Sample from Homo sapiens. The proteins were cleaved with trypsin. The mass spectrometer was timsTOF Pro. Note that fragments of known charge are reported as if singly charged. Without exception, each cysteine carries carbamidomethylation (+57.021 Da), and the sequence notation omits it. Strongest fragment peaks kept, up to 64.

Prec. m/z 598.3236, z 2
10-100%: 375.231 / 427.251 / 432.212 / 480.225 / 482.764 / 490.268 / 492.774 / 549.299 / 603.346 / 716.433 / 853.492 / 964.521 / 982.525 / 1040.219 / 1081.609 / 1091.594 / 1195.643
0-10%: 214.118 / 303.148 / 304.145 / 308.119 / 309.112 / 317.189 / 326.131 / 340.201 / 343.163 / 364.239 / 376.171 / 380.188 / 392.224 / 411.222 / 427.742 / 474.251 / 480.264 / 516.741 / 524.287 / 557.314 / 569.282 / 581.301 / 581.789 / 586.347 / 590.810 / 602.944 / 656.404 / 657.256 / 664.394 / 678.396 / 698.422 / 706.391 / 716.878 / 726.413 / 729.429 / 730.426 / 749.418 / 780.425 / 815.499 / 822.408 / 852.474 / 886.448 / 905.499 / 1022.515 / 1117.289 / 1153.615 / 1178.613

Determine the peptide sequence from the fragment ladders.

Precursor (2+) at m/z 598.3236: neutral mass 1194.633 Da.

y series, C-terminal end first, starting from the mass of water plus a proton (19.018):
y(n) 375.231: +356.213 = an unassigned stretch
y(n) 490.268: +115.037 = D
y(n) 603.346: +113.078 = L/I
y(n) 716.433: +113.087 = L/I
y(n) 853.492: +137.059 = H
y(n) 982.525: +129.033 = E
y(n) 1081.609: +99.084 = V
Subtract the last y ion from the whole peptide (MH+): 114.03 = N

Here is the b series, read from the N-terminus and starting from a proton (1.007):
b2 214.118: +213.111 = a gap that fits G + R, or N + V (order open)
b3 343.163: +129.045 = E
b4 480.225: +137.062 = H
b6 706.391: +226.166 = tentatively L/I + L/I

Sequence with mass gaps: NVEHLLD<gap 356.213>. Mass does not tell L from I, so L stands for either.

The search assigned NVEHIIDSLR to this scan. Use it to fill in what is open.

356.213: SLR, 356.217 by calculation
Calculated mass 1194.636 Da; observed 1194.633 Da.

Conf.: 99%
Explained peaks: 603.346 [y5]; 1195.643 [precursor]; 716.433 [y6]; 982.525 [y8]; 853.492 [y7]; 427.251 [y7²⁺]; 482.764 [y8-H2O²⁺]; 480.225 [b4]; 964.521 [y8-H2O]; 1081.609 [y9]; 375.231 [y3]; 490.268 [y4]; 343.163 [b3]; 326.131 [b3-NH3]; 678.396 [a6]; 698.422 [y6-H2O]; 214.118 [b2]; 706.391 [b6]